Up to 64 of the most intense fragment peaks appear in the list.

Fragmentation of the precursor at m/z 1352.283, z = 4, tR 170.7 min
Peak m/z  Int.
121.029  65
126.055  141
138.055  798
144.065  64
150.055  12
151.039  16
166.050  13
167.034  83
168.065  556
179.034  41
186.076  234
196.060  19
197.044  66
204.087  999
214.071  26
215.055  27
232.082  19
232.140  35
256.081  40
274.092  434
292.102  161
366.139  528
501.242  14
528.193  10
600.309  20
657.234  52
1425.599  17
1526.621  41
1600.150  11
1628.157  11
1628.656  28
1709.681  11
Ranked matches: unassigned

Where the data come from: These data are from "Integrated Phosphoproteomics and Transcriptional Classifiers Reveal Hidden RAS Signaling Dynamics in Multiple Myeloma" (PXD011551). The sample material stems from Homo sapiens. The proteins underwent trypsin digestion. Mass spectrometer Q Exactive Plus, fragmentation HCD.